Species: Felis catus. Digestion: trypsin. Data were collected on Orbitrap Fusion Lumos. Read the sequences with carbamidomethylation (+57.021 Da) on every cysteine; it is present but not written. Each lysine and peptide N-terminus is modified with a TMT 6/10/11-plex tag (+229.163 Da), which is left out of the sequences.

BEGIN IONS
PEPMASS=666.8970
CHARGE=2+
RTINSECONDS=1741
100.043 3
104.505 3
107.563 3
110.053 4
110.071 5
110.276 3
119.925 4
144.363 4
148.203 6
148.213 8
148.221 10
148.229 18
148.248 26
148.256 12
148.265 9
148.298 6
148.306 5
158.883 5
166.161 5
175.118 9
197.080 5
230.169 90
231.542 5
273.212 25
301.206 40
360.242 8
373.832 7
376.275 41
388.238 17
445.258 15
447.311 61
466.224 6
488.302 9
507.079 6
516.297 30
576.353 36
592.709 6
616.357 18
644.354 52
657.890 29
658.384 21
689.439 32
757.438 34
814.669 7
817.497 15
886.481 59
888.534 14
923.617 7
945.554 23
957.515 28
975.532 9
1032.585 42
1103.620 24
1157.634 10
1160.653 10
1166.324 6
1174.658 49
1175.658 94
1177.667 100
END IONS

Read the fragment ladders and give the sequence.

Precursor m/z 666.8970, charge 2+, neutral mass 1331.779 Da.

In the y series, reading runs from the C-terminus and begins at water plus a proton (19.018):
y1 376.275: +357.257 = K(+229.16)
y2 447.311: +71.036 = A
y3 576.353: +129.042 = E
y4 689.439: +113.086 = L/I
y5 817.497: +128.058 = Q
y6 888.534: +71.037 = A
y7 945.554: +57.020 = G
y8 1032.585: +87.031 = S
From the last y ion up to MH+: 300.20 = A with the terminal +229.16

b series, N-terminal residue first, counted from a proton (1.007):
b1 301.206: +300.199 = A with the terminal +229.16
b2 388.238: +87.032 = S
b3 445.258: +57.020 = G
b4 516.297: +71.039 = A
b5 644.354: +128.057 = Q
b6 757.438: +113.084 = L/I
b7 886.481: +129.043 = E
b8 957.515: +71.034 = A
The last b ion falls 357.26 short of MH+ minus water, which corresponds to K(+229.16)

Peptide match ASGAQLEAK; calc. mass 1331.781 Da. The ladders do not distinguish L from I.

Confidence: 99%
Annotation: tag ion = 230.169; y2 = 447.311; b7 = 886.481; b5 = 644.354; y8 = 1032.585; y1 = 376.275; b1 = 301.206; y3 = 576.353; b6 = 757.438; y4 = 689.439; b4 = 516.297; prec-H2O^2+ = 657.890; b8 = 957.515; a1 = 273.212; y7 = 945.554; prec-NH3^2+ = 658.384; a5 = 616.357; b2 = 388.238; y5 = 817.497; b3 = 445.258; y6 = 888.534; a4 = 488.302; a2 = 360.242